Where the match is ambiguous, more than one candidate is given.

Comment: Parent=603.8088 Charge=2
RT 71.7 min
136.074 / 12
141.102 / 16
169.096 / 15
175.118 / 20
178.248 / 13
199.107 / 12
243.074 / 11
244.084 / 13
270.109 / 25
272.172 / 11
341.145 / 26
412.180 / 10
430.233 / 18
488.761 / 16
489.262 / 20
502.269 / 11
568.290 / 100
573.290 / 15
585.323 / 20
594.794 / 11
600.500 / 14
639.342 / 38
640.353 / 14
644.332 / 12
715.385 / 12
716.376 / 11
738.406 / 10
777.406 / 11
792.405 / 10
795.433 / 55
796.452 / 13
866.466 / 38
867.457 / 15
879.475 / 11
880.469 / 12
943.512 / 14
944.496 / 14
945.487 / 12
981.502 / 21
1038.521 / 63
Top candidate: APGDAGVSYLTR
Match probability: 99%
Molecular formula: C52H83N15O18 | Bonds covered: 8 of 11 | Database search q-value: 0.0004 | Residues the ladder does not order: S8-T11
Matched peaks: 136.07 [imm. Y], 141.10 [a2], 169.10 [b2], 175.12 [y1], 270.11 [internal PGD], 341.15 [b4], 412.18 [b5], 568.29 [y11 2+], 594.79 [precursor-H2O 2+], 639.34 [y5], 738.41 [y6], 795.43 [y7], 866.47 [y8], 981.50 [y9], 1038.52 [y10]

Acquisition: Sample conditions: organism: Saccharomyces cerevisiae. Proteolysis was carried out with trypsin. Dissociation method: HCD.